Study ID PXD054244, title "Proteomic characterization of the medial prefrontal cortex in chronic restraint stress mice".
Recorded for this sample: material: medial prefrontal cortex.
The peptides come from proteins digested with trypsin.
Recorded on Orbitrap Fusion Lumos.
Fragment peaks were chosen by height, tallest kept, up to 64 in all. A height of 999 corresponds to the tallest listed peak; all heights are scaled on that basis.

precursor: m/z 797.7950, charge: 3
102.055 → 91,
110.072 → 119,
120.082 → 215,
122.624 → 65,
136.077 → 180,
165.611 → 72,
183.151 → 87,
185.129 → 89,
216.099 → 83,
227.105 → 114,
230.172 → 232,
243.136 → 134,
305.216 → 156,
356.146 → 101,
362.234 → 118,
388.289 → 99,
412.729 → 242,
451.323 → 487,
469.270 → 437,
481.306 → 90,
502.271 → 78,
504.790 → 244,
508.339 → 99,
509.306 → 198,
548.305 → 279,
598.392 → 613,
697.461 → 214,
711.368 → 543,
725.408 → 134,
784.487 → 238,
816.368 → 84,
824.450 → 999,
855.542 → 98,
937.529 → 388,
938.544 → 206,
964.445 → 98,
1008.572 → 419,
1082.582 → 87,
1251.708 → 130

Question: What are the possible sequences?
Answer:
1. [TMTpro]-NEYLLALEATNASVFK[TMTpro] (0.90)

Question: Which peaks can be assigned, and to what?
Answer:
y1	451.323
y2	598.392
y3	697.461
y4	784.487
y5	855.542
b2	548.305
b3	711.368
b4	824.450
b5	937.529
b6	1008.572
internal LA	185.129
internal TN	216.099
internal LE	243.136
immonium E	102.055
immonium F	120.082
immonium Y	136.077
intact tag	305.216

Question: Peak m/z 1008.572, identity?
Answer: The peak at m/z 1008.572 is b6: the first 6 residues (NEYLLA), charge 1+.